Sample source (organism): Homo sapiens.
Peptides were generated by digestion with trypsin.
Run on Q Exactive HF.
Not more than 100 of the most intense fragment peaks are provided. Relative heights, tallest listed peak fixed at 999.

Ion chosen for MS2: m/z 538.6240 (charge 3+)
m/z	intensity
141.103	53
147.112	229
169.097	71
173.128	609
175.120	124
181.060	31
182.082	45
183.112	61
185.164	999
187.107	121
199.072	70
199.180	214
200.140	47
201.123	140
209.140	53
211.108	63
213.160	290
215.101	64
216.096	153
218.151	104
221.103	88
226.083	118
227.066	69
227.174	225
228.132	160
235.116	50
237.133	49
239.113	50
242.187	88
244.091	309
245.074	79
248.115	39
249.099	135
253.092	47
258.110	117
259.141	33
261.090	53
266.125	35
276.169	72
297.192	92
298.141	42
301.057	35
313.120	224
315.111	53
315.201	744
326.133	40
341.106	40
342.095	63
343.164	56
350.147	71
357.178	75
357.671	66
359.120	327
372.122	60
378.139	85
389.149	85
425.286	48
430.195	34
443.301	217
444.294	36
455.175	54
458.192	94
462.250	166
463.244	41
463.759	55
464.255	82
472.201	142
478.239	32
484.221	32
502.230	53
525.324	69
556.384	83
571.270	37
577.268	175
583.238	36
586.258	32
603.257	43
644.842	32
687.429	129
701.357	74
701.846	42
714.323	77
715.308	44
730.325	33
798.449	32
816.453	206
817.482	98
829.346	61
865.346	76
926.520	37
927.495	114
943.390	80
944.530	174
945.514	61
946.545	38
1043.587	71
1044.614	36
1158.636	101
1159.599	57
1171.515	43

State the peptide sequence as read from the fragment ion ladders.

With a charge of 3+, the precursor at m/z 538.6240 amounts to 1612.850 Da as a neutral molecule.

Stepping through the y ions from the C-terminus, beginning from water plus a proton (19.018):
y1 147.112: +128.094 = K
y2 218.151: +71.039 = A
y3 315.201: +97.050 = P
y4 443.301: +128.100 = K
y5 556.384: +113.083 = L/I
y6 687.429: +131.045 = M
y7 816.453: +129.024 = E
y8 944.530: +128.077 = Q
y9 1043.587: +99.057 = V
From the last y ion up to MH+: 570.27 = a gap, not read here

Stepping through the b ions from the N-terminus, beginning from a proton (1.007):
b2 213.160: +212.153 = possibly L/I + V (order not shown)
b ion 571.270: +358.110 = a gap, not read here

These steps get as far as [212.153][358.110]VQEMLKPAK, leaving the gaps open. L stands for leucine or isoleucine, which have the same mass.

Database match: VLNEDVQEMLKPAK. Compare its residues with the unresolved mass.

VL weighs 212.152, for the gap of 212.153.
NED weighs 358.112, for the gap of 358.110.
Its calculated mass is 1612.849 Da, and the precursor gives 1612.850.

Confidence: high, 99%
Labelled peaks: y1 = 147.112, y2 = 218.151, y3 = 315.201, y4 = 443.301, y5 = 556.384, y6 = 687.429, y7 = 816.453, y8 = 944.530, y9 = 1043.587, y10 = 1158.636, y12++ = 701.357, b2 = 213.160, b5 = 571.270, y2-H2O = 200.140, y2-NH3 = 201.123, y3-H2O = 297.192, y4-H2O = 425.286, y7-H2O = 798.449, y8-H2O = 926.520, y8-NH3 = 927.495, y8-H2O++ = 463.759, y8-NH3++ = 464.255, a2 = 185.164, internal-DVQ = 343.164, internal-LNE = 357.178, internal-NED = 359.120, internal-QEM = 389.149, internal-NEDV = 458.192